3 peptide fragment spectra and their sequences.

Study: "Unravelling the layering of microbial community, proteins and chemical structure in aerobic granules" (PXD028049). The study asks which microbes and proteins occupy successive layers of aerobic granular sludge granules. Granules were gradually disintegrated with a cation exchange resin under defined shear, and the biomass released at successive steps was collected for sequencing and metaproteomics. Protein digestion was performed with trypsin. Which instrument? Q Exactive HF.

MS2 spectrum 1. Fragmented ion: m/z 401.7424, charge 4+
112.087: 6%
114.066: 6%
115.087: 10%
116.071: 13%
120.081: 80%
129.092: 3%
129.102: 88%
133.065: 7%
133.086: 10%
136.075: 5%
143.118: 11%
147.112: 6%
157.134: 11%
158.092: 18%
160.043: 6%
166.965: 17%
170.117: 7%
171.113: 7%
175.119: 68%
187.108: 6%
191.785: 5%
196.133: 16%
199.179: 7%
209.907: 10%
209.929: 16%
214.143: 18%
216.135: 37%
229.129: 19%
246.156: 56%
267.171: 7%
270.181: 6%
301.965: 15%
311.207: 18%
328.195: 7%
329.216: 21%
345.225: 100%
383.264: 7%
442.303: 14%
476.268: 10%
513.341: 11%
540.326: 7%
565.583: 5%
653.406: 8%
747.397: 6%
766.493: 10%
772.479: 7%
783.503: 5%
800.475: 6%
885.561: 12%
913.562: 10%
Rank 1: SKILAAIRQFMVAR
How sure: confident
Formula: C72H126N22O17S; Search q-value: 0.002
Peak identities: y1 (175.12), y2 (246.16), y3 (345.23), y4 (476.27), b2 (216.14), b3 (329.22), b4 (442.30), b5 (513.34), y1-NH3 (158.09), y2-NH3 (229.13), y3-NH3 (328.20), b3-H2O (311.21), VA-CO internal (143.12), VA internal (171.11), Imm-R-NH3 (112.09), Imm-F (120.08)

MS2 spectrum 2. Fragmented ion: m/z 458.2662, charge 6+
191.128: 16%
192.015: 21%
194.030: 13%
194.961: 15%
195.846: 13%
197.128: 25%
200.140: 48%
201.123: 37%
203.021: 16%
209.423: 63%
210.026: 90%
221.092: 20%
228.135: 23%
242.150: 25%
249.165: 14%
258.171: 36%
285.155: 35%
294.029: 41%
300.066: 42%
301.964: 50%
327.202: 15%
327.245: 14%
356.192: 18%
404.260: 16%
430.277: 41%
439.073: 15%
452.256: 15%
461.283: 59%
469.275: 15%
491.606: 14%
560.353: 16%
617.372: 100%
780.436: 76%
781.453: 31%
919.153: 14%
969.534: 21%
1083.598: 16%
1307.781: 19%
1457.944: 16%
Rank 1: IAGINIPDHKHAVIALTSIYGVGKTR
How sure: probable
Formula: C124H206N36O34; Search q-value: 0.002
Peak identities: y3 (404.26), y4 (461.28), y5 (560.35), y6 (617.37), y7 (780.44), b3 (242.15), b5 (469.28), b5-NH3 (452.26), GIN internal (285.16), AGIN internal (356.19)

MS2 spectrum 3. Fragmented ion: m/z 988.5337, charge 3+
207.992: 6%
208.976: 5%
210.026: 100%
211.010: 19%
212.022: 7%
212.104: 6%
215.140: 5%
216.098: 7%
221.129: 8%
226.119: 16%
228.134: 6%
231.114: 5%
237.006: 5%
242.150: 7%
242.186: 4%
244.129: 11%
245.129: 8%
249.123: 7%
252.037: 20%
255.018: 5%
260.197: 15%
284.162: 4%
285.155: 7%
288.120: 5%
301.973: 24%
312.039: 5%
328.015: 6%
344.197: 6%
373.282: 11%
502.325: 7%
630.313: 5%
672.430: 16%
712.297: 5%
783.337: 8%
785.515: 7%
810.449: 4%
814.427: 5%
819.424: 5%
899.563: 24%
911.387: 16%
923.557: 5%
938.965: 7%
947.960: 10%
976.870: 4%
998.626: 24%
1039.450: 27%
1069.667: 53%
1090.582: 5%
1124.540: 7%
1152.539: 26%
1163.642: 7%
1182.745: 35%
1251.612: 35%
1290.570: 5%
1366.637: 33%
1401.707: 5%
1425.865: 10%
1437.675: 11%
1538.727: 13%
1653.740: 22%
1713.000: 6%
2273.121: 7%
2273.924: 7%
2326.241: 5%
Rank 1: [-17.0265]-QQSNDRAQQIVDATDKLAVNIGLEILK
How sure: confident
Formula: C127H215N37O44; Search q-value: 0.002
Peak identities: y2 (260.20), y3 (373.28), y4 (502.33), y6 (672.43), y7 (785.52), y8 (899.56), y9 (998.63), y10 (1069.67), y11 (1182.75), y13 (1425.87), y16 (1713.00), b6 (712.30), b7 (783.34), b8 (911.39), b9 (1039.45), b10 (1152.54), b11 (1251.61), b12 (1366.64), b13 (1437.68), b14 (1538.73), b15 (1653.74), b17^2+ (947.96), y2-H2O (242.19), b17-H2O^2+ (938.97), a2 (212.10), a10 (1124.54), QS internal (216.10), NI internal (228.13), QI internal (242.15), DK internal (244.13), AVN internal (285.16), DAT internal (288.12)